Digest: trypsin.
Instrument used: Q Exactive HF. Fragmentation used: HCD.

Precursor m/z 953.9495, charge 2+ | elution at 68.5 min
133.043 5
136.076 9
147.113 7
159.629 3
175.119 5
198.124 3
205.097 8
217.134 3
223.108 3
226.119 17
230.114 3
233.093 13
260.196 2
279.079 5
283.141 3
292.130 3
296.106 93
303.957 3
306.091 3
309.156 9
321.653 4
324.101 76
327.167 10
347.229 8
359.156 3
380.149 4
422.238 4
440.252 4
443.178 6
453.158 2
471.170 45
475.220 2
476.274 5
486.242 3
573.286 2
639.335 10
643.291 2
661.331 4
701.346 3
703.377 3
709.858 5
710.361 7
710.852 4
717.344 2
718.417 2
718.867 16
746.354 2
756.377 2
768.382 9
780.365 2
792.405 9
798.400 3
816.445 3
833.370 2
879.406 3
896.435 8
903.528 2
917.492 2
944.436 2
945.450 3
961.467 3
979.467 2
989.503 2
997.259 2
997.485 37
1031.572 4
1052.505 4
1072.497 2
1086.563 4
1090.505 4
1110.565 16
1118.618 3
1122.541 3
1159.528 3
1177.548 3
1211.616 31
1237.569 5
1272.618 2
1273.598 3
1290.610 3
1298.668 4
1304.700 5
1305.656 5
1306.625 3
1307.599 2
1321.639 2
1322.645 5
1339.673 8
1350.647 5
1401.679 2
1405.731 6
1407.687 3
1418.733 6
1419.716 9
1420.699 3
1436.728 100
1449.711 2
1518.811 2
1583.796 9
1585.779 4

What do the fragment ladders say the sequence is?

Since the precursor at m/z 953.9495 has charge 2+, its neutral mass is 1905.884 Da.

Series: y; read from: C-terminus; start: water plus a proton (19.018):
y1 147.113: +128.095 = K
y2 260.196: +113.083 = L/I
y3 347.229: +87.033 = S
y4 476.274: +129.045 = E
y5 639.335: +163.061 = Y
y6 768.382: +129.047 = E
y7 896.435: +128.053 = Q
y8 997.485: +101.050 = T
y9 1110.565: +113.080 = L/I
y10 1211.616: +101.051 = T
y11 1339.673: +128.057 = Q
y12 1436.728: +97.055 = P
y13 1583.796: +147.068 = F
Step from the final y ion to the whole peptide (MH+): 323.10 = tentatively C(+57.02) + Y, order unknown

For the b series, read from the N-terminus and start from a proton (1.007):
b2 324.101: +323.094 = tentatively C(+57.02) + Y, order unknown
b3 471.170: +147.069 = F

These steps get as far as [323.094]FPQTLTQEYESLK, leaving the gaps open. Any L could be I.

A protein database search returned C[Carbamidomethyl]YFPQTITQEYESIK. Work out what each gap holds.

The gap of 323.094 is C[Carbamidomethyl]Y, calculated 323.094.
Peptide mass: 1905.882 Da (calculated).

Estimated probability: 0.99
Fragment annotation: [(133.04, "a1"), (136.08, "imm Y"), (147.11, "y1"), (198.12, "internal PQ-CO"), (226.12, "internal PQ"), (230.11, "internal QT"), (260.20, "y2"), (296.11, "a2"), (306.09, "b2-H2O"), (309.16, "internal PQT-H2O"), (324.10, "b2"), (327.17, "internal PQT"), (347.23, "y3"), (359.16, "internal TQE"), (440.25, "internal PQTI"), (443.18, "a3"), (453.16, "b3-H2O"), (471.17, "b3"), (476.27, "y4"), (639.34, "y5"), (661.33, "y11-H2O++"), (709.86, "y12-H2O++"), (710.36, "y12-NH3++"), (718.87, "y12++"), (768.38, "y6"), (792.41, "y13++"), (879.41, "y7-NH3"), (896.44, "y7"), (979.47, "y8-H2O"), (997.49, "y8"), (1110.57, "y9"), (1211.62, "y10"), (1322.65, "y11-NH3"), (1339.67, "y11"), (1436.73, "y12"), (1583.80, "y13")]